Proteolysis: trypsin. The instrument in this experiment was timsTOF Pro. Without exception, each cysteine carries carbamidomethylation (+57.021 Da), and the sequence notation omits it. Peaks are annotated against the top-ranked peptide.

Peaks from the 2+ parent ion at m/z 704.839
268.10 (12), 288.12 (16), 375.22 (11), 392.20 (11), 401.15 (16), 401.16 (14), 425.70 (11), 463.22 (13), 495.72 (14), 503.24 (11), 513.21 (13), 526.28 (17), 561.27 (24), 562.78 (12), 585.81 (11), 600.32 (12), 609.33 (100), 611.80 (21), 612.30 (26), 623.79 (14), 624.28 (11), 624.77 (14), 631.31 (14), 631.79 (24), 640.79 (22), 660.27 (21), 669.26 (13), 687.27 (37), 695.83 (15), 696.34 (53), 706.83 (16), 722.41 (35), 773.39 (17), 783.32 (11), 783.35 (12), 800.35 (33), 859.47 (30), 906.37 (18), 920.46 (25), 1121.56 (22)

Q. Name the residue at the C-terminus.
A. Lysine, symbol K.

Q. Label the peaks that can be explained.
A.
mz,ion
375.22,y3
401.16,b3-H2O
463.22,internal PHVE
561.27,y9++
609.33,y5
611.80,y10++
612.30,y10++ M+1
631.79,b10++
669.26,b5-H2O
687.27,b5
695.83,p-H2O++
696.34,p-NH3++
722.41,y6
800.35,b6
859.47,y7
1121.56,y9

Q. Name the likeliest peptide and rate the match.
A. WTMMHIPHVEK [99%]

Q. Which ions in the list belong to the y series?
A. y3, y5, y6, y7, y9 and y10.

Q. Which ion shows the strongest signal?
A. m/z: 609.33 | Ion: y5 | Description: the last 5 residues (PHVEK), charge 1+

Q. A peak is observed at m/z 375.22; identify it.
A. The peak at m/z 375.22 is y3: the last 3 residues (VEK), charge 1+.

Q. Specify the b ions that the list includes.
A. b5, b6 and b10.